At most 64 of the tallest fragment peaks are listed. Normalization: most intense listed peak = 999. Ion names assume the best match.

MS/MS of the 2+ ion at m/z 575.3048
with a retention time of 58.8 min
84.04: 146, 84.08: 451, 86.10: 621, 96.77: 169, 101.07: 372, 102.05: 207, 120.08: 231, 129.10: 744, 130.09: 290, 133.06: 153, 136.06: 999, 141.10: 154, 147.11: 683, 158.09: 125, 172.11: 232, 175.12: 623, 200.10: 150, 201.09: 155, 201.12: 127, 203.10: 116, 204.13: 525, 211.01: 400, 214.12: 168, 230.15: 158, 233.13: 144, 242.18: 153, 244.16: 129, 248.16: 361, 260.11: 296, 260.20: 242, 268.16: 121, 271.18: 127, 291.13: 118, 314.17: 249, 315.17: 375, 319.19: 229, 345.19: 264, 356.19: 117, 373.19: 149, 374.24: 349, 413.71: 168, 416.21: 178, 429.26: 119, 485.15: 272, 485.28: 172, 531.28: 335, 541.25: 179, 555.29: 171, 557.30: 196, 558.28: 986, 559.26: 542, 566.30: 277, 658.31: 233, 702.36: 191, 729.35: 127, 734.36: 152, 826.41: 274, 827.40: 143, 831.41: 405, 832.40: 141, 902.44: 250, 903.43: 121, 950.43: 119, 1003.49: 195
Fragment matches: 147.11 = y(1) +K | 248.16 = y(2) +T | 319.19 = y(3) +A | 555.29 = b(5) | 702.36 = b(6) +F | 831.41 = b(7) +E | 416.21 = b(7)^2 | 902.44 = b(8) +A | 1003.49 = b(9) +T | 129.10 = y(1)-H2O | 130.09 = y(1)-NH3 | 230.15 = y(2)-H2O | 566.30 = precursor-H2O^2 | 214.12 = int AAA | 84.04 = immonium E-H2O | 84.08 = immonium K-NH3 | 101.07 = immonium Q | 102.05 = immonium E | 120.08 = immonium F
ID: [Carbamidomethyl]-RQAAAFEATK (outside chance, 30%)
Measured neutral mass: 1148.595 Da

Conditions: Recorded for this sample: organism: Synechococcus; treatment: cyanophage infection. The protease used was trypsin. Acquired on Q Exactive with HCD.